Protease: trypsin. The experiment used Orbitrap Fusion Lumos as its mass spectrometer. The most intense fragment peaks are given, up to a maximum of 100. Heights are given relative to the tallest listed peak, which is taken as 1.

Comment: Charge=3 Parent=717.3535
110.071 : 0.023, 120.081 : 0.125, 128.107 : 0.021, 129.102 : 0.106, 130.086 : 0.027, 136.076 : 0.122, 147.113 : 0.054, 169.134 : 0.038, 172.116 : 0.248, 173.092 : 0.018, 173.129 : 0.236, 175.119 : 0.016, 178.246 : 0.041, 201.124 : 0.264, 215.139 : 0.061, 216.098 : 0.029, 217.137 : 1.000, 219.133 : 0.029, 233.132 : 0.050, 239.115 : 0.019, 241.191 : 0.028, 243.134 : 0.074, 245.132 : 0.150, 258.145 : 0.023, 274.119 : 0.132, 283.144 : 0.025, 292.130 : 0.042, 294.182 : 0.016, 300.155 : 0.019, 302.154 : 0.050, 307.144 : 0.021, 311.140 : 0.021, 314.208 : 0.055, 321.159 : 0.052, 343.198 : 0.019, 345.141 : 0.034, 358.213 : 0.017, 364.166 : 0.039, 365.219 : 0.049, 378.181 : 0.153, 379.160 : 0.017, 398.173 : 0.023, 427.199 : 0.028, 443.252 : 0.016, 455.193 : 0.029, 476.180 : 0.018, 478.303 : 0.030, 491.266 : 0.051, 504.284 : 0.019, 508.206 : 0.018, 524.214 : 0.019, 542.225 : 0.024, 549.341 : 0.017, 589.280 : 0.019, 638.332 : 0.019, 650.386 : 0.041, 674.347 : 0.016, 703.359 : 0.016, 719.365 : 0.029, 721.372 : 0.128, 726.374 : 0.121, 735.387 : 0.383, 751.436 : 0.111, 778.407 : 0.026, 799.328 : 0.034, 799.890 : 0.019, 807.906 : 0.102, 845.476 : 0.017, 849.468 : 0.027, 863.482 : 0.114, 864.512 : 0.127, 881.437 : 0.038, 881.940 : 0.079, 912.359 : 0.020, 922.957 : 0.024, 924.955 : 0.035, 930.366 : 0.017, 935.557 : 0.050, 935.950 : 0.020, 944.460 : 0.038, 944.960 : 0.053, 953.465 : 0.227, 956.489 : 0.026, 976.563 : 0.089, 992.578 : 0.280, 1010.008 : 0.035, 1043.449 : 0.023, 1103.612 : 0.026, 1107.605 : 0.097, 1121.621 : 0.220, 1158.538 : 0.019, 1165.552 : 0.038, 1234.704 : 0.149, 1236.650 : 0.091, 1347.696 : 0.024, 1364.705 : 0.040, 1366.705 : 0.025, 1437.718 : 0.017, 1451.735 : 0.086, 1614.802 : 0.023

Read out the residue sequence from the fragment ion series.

Precursor (3+) at m/z 717.3535: neutral mass 2149.039 Da.

Series: y; read from: C-terminus; start: water plus a proton (19.018):
y1 147.113: +128.095 = K
y? 321.159: +174.046 = maybe S + S
y? 378.181: +57.022 = G
y? 491.266: +113.085 = L/I
y? 638.332: +147.066 = F
y? 735.387: +97.055 = P
y? 863.482: +128.095 = K
y? 976.563: +113.081 = L/I
y? 1107.605: +131.042 = M
y? 1236.650: +129.045 = E
y? 1364.705: +128.055 = Q
y? 1451.735: +87.030 = S
y? 1614.802: +163.067 = Y
End of the y ladder to MH+: 535.24 = a gap that this step does not resolve

Take a proton (1.007) as the start and read the b series from the N-terminus:
b2 245.132: +244.125 = a gap that could be F + P, or L/I + M
b3 302.154: +57.022 = G
b? 1043.449: +741.295 = a gap that this step does not resolve

The complement of y 1614.802 lies 234.10 from b 302.154: a gap that could be A + Y, or F + S, or H + P

These singly charged ions give only part of the sequence: [gap 244.125]G[gap 234.10]YSQEMLKPFLG[gap 174.046]K. L = Leu or Ile.

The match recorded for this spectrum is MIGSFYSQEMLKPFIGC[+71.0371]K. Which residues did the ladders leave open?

MI accounts for the 244.125 gap (calc. 244.125).
SF accounts for the 234.10 gap (calc. 234.100).
C[+71.0371] accounts for the 174.046 gap (calc. 174.046).
Calculated mass 2149.041 Da; observed 2149.039 Da.

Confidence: good, 90%
Annotation: 217.137 -> a2, 735.387 -> y6, 953.465 -> y16(2+), 378.181 -> y3, 245.132 -> b2, 274.119 -> internal GSF-18, 120.081 -> imm F, 136.076 -> imm Y, 726.374 -> y12(2+), 863.482 -> y7, 129.102 -> y1-18, 807.906 -> y13(2+), 1107.605 -> y9, 1236.650 -> y10, 976.563 -> y8, 1451.735 -> y12, 881.940 -> y14(2+) isotope, 147.113 -> y1, 944.960 -> y16-17(2+), 321.159 -> y2, 491.266 -> y4, 302.154 -> b3, 292.130 -> internal GSF, 1364.705 -> y11, 944.460 -> y16-18(2+), 881.437 -> y14(2+), 924.955 -> y15(2+), 1010.008 -> y17(2+), 345.141 -> internal SQE, 216.098 -> internal SQ, 455.193 -> internal GSFY, 130.086 -> y1-17, 283.144 -> internal FY-28, 398.173 -> internal SFY, 258.145 -> internal IGS, 1614.802 -> y13, 1043.449 -> b9, 311.140 -> internal FY, 638.332 -> y5, 589.280 -> internal PFIGC[+71.0371], 508.206 -> internal YSQE, 476.180 -> internal SQEM, 358.213 -> internal PFI, 379.160 -> internal YSQ, 674.347 -> y11-17(2+)